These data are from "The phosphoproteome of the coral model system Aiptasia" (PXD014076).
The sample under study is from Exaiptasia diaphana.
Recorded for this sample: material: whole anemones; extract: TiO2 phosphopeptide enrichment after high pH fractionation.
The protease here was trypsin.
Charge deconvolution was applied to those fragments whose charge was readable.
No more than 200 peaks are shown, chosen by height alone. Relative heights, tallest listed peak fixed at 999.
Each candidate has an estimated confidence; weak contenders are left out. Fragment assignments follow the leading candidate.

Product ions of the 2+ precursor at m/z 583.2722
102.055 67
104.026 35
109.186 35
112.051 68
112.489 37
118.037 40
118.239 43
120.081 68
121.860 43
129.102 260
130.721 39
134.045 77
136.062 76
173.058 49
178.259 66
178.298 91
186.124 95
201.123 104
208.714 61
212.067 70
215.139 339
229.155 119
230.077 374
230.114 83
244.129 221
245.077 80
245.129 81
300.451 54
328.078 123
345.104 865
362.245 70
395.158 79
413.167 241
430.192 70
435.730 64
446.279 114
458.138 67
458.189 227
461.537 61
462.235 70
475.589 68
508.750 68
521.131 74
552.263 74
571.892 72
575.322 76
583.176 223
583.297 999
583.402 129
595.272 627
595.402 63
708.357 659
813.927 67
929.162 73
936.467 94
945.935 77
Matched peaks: 102.06 (imm E); 120.08 (imm F); 134.05 (y1); 186.12 (GK internal); 212.07 (b2-H2O); 230.08 (b2); 245.08 (y2-H2O); 328.08 (b3-NH3); 345.10 (b3); 430.19 (a4); 446.28 (LGKF internal); 458.19 (b4); 462.24 (GKFE internal); 595.27 (y5); 708.36 (y6); 936.47 (y8)
Hits:
* DNDILGKFED	almost certain, 99%
Modified residues: none
Error: -0.0 ppm
Share of listed intensity explained: 45%
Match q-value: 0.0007
Species: Exaiptasia diaphana